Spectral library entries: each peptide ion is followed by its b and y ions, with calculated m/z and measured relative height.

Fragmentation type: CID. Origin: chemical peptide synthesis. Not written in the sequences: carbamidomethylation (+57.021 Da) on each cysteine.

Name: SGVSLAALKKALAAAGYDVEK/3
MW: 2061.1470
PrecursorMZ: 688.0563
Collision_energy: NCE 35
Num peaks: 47
244.129 5 b(3)
245.629 1 y(4)^2
276.155 5 y(2)
327.161 8 y(5)^2
331.161 4 b(4)
355.671 2 y(6)^2
375.224 17 y(3)
444.245 8 b(5)
462.227 2 y(9)^2
478.300 2 b(10)^2
490.251 9 y(4)
513.819 23 b(11)^2
515.282 8 b(6)
554.288 5 y(11)^2
570.361 35 b(12)^2
586.320 10 b(7)
605.880 25 b(13)^2
618.335 15 y(12)^2
641.398 23 b(14)^2
653.314 26 y(5)
676.917 42 b(15)^2
682.383 4 y(13)^2
699.404 15 b(8)
705.427 7 b(16)^2
710.336 100 y(6)
738.925 27 y(14)^2
774.443 42 y(15)^2
781.373 91 y(7)
786.959 5 b(17)^2
809.962 69 y(16)^2
827.499 4 b(9)
844.473 41 b(18)^2
852.410 88 y(8)
866.504 25 y(17)^2
894.007 9 b(19)^2
910.020 66 y(18)^2
923.447 73 y(9)
955.594 11 b(10)
958.528 17 b(20)^2
959.554 9 y(19)^2
988.065 2 y(20)^2
1026.631 7 b(11)
1036.531 19 y(10)
1107.568 16 y(11)
1139.715 4 b(12)
1235.663 5 y(12)
1281.789 2 b(14)

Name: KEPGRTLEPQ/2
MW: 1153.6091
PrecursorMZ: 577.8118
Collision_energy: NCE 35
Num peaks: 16
244.129 21 y(2)
258.145 9 b(2)
355.198 4 b(3)
373.172 8 y(3)
412.219 5 b(4)
449.243 39 y(8)^2
456.251 5 b(8)^2
486.256 3 y(4)
504.777 14 b(9)^2
743.405 1 y(6)
782.452 10 b(7)
800.426 1 y(7)
897.479 100 y(8)
911.495 39 b(8)
1008.547 6 b(9)
1026.521 17 y(9)

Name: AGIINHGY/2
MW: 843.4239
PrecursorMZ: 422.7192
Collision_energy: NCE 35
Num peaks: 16
129.066 3 b(2)
182.081 6 y(1)
239.103 4 y(2)
242.150 36 b(3)
332.182 1 b(7)^2
355.234 15 b(4)
358.690 58 y(6)^2
376.162 6 y(3)
387.201 4 y(7)^2
469.277 2 b(5)
490.204 57 y(4)
603.289 100 y(5)
606.336 3 b(6)
663.357 5 b(7)
716.373 13 y(6)
773.394 8 y(7)

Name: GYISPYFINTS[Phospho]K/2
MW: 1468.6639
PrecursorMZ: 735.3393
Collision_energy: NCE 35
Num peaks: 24
221.092 5 b(2)
314.111 3 y(2)
334.176 25 b(3)
415.159 4 y(3)
421.208 32 b(4)
476.712 7 y(7)^2
518.261 4 b(5)
525.239 19 y(8)^2
529.202 18 y(4)
568.755 17 y(9)^2
625.297 35 y(10)^2
642.286 45 y(5)
681.324 17 b(6)
706.828 48 y(11)^2
789.354 14 y(6)
828.393 8 b(7)
941.477 11 b(8)
952.418 10 y(7)
1049.470 100 y(8)
1055.520 5 b(9)
1136.502 77 y(9)
1156.567 1 b(10)
1249.586 6 y(10)
1323.566 2 b(11)

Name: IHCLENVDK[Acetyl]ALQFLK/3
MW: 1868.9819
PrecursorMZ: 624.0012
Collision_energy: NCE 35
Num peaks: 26
260.197 4 y(2)
384.179 1 b(6)^2
407.265 20 y(3)
411.181 4 b(3)
433.713 10 b(7)^2
445.279 4 y(7)^2
491.227 8 b(8)^2
502.792 10 y(8)^2
535.324 25 y(4)
552.327 7 y(9)^2
576.279 27 b(9)^2
609.348 6 y(10)^2
611.798 24 b(10)^2
648.408 26 y(5)
653.308 4 b(5)
668.340 20 b(11)^2
719.445 24 y(6)
732.369 29 b(12)^2
767.350 8 b(6)
805.903 31 b(13)^2
810.427 2 y(13)^2
862.445 100 b(14)^2
866.419 9 b(7)
889.551 7 y(7)
981.446 3 b(8)
1004.578 13 y(8)

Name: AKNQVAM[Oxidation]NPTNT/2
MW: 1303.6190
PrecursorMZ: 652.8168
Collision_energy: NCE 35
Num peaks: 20
234.108 2 y(2)
314.182 4 b(3)
335.156 2 y(3)
432.209 31 y(4)
442.241 4 b(4)
536.266 8 b(10)^2
541.309 39 b(5)
546.252 22 y(5)
593.288 100 b(11)^2
612.346 18 b(6)
617.298 20 y(11)^2
693.287 12 y(6)
759.382 25 b(7)
764.324 37 y(7)
863.393 6 y(8)
873.425 25 b(8)
970.477 14 b(9)
991.451 4 y(9)
1071.525 12 b(10)
1105.494 6 y(10)